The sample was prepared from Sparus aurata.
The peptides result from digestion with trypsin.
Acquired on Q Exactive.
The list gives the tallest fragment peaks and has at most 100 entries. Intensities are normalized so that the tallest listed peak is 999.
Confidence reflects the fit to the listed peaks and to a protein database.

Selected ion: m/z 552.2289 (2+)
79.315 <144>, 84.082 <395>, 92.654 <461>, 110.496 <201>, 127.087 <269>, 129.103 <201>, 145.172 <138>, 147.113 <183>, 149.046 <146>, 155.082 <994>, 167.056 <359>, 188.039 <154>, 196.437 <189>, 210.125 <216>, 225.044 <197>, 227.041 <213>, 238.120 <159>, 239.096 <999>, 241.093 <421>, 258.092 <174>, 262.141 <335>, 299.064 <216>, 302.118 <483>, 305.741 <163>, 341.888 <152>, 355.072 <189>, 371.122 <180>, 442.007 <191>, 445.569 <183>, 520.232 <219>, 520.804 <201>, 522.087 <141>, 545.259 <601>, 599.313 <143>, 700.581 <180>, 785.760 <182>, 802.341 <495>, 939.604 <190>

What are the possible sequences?
PGM[+15.9949]PC[+57.0215]PGEDK
P(correct): 0.98
Close rivals: none

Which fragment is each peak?
imm. K-NH3 = 84.082 | a2 = 127.087 | y1-H2O = 129.103 | y1 = 147.113 | b2 = 155.082 | b3-CH4SO = 238.120 | y2 = 262.141 | b3 = 302.118 | precursor-CH4SO++ = 520.232 | y5 = 545.259 | y7 = 802.341

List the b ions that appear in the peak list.
b2 and b3.

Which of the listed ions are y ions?
y1, y2, y5 and y7.

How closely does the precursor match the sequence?
m/z (calc) = 552.2284; error = +0.8 ppm.

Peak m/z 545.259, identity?
Peak at m/z 545.259, assigned y5: the last 5 residues (PGEDK), charge 1+.